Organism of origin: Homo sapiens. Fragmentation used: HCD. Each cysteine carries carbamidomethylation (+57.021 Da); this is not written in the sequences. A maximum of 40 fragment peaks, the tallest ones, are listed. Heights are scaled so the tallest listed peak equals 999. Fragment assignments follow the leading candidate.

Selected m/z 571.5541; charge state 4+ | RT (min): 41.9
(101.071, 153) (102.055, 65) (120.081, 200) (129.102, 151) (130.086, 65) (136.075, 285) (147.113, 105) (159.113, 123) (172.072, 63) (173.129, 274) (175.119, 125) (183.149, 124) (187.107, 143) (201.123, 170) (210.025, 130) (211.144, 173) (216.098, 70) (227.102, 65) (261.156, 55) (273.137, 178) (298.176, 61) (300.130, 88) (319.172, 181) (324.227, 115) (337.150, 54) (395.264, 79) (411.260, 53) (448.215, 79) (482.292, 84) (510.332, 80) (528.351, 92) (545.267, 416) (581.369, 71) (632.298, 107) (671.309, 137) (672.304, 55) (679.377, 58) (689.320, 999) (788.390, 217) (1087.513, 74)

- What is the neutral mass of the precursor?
  (m/z − 1.00728) × 4 = 2282.187 Da.

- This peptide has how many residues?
  Length: 23 residues.

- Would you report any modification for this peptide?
  No.

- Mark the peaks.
  689.320 = y7, 545.267 = y5, 173.129 = int. SL-CO, 788.390 = y8, 319.172 = y3, 273.137 = y5++, 211.144 = int. PL, 201.123 = int. SL, 101.071 = Imm-Q, 187.107 = b2, 671.309 = y7-H2O, 175.119 = y1, 183.149 = int. PL-CO, 159.113 = a2, 324.227 = int. PLL, 632.298 = y6, 300.130 = int. GNQ, 510.332 = b5, 395.264 = int. PLLA, 448.215 = y4, 1087.513 = y11, 581.369 = b6, 216.098 = y4-NH3++, 102.055 = Imm-E, 227.102 = int. PE, 172.072 = int. GN, 298.176 = int. SPL, 411.260 = int. SPLL

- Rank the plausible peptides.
    VSPLLASQSLSIGNQVGSPESGR (confidence 0.99)

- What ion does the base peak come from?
  The peak at m/z 689.320 comes from y7, that is, the last 7 residues (GSPESGR), charge 1+.

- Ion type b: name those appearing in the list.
  b2, b5 and b6.

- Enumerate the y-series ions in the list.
  y1, y3, y4, y5, y6, y7, y8 and y11.

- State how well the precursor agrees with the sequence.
  Taking 571.5539 as the calculated m/z, the error equals +0.3 ppm.